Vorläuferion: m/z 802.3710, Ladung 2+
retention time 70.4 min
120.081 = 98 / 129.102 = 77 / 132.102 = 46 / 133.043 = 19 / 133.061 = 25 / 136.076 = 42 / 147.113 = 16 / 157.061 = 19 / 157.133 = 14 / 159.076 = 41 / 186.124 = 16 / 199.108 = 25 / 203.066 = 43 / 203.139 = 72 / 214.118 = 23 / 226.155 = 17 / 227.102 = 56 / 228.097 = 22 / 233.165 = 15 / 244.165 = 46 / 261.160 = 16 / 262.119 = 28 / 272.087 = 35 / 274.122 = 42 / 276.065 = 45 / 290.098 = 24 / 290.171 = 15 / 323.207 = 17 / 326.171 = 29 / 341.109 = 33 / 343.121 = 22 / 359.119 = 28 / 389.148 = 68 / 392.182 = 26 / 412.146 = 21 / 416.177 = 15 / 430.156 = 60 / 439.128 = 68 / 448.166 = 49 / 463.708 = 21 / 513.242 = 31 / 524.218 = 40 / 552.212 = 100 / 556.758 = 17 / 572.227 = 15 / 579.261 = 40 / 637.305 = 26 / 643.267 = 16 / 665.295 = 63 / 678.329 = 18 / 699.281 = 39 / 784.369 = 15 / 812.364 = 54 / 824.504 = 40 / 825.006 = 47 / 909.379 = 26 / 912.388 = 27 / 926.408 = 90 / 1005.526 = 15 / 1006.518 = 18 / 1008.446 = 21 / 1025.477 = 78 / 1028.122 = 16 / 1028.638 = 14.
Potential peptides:
- IC[Carbamidomethyl]DYLFNVSDSSAL [near certain]
Mods: carbamidomethylation on C2 | Precursor mass error: +2.4 ppm | From protein: Double-stranded RNA-specific adenosine deaminase (ADAR, P55265) | Protein positions: 303-316 | Termini: one end was not made by the enzyme | Order not shown by the fragments: I1-C2, S9-S11
Labelled peaks:
120.081 = 98 "imm F" / 129.102 = 77 "?" / 132.102 = 46 "y1" / 133.043 = 19 "imm C(cam)" / 133.061 = 25 "?" / 136.076 = 42 "imm Y" / 147.113 = 16 "?" / 157.061 = 19 "?" / 157.133 = 14 "?" / 159.076 = 41 "?" / 186.124 = 16 "?" / 199.108 = 25 "?" / 203.066 = 43 "?" / 203.139 = 72 "y2" / 214.118 = 23 "?" / 226.155 = 17 "?" / 227.102 = 56 "?" / 228.097 = 22 "?" / 233.165 = 15 "?" / 244.165 = 46 "?" / 261.160 = 16 "?" / 262.119 = 28 "?" / 272.087 = 35 "internal SDS-H2O" / 274.122 = 42 "b2" / 276.065 = 45 "?" / 290.098 = 24 "internal SDS" / 290.171 = 15 "y3" / 323.207 = 17 "?" / 326.171 = 29 "?" / 341.109 = 33 "?" / 343.121 = 22 "?" / 359.119 = 28 "?" / 389.148 = 68 "b3" / 392.182 = 26 "internal DYL" / 412.146 = 21 "?" / 416.177 = 15 "internal NVSD" / 430.156 = 60 "?" / 439.128 = 68 "internal C[Carbamidomethyl]DY" / 448.166 = 49 "?" / 463.708 = 21 "?" / 513.242 = 31 "?" / 524.218 = 40 "a4" / 552.212 = 100 "b4" / 556.758 = 17 "?" / 572.227 = 15 "?" / 579.261 = 40 "y6" / 637.305 = 26 "a5" / 643.267 = 16 "?" / 665.295 = 63 "b5" / 678.329 = 18 "y7" / 699.281 = 39 "?" / 784.369 = 15 "a6" / 812.364 = 54 "b6" / 824.504 = 40 "?" / 825.006 = 47 "?" / 909.379 = 26 "b7-NH3" / 912.388 = 27 "?" / 926.408 = 90 "b7" / 1005.526 = 15 "?" / 1006.518 = 18 "?" / 1008.446 = 21 "b8-NH3" / 1025.477 = 78 "b8" / 1028.122 = 16 "?" / 1028.638 = 14 "?".

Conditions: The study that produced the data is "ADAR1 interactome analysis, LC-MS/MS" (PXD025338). Material from Homo sapiens was analysed. Conditions of this sample: strain: HEK-293T; material: cells. The enzyme used for digestion was trypsin. Instrument: Q Exactive, HCD.